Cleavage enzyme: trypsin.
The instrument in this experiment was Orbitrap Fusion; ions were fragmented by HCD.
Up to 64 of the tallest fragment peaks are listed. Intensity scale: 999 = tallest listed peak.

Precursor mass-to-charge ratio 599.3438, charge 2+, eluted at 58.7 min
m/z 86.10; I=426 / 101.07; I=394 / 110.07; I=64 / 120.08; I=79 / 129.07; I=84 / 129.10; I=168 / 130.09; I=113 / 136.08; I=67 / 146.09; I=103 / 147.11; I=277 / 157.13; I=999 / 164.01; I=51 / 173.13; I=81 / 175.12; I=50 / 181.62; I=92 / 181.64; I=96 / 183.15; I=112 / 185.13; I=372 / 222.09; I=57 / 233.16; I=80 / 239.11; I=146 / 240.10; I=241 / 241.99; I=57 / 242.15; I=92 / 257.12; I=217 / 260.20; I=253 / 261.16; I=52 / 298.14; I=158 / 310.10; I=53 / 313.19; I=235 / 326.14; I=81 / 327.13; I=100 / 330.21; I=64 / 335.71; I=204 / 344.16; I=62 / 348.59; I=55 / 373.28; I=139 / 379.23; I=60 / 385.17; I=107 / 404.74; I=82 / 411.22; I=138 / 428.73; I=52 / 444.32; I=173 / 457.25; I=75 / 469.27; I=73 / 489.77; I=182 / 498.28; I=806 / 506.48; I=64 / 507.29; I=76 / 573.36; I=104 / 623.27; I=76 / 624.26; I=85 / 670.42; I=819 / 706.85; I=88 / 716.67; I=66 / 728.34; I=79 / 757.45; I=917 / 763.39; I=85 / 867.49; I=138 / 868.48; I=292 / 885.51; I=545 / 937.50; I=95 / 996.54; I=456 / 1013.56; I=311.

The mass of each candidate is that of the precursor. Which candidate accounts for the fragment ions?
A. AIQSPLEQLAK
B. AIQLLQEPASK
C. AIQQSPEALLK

C: AIQQSPEALLK. Matched fragment ions of the b and y series: 6 for A, 6 for B and 14 for C.

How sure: firm
What each peak is: imm L/I 86.10, imm Q 101.07, y1-18 129.10, y1-17 130.09, y1 147.11, a2 157.13, b2 185.13, internal IQ 242.15, internal QQ 257.12, y2 260.20, internal PEA 298.14, b3 313.19, internal QQS-18 326.14, y6^2 335.71, internal QQS 344.16, y3 373.28, y7^2 379.23, internal SPEA 385.17, internal PEAL 411.22, y4 444.32, y9-18^2 498.28, y9^2 507.29, y5 573.36, y6 670.42, y7 757.45, y8-18 867.49, y8-17 868.48, y8 885.51, y9-17 996.54, y9 1013.56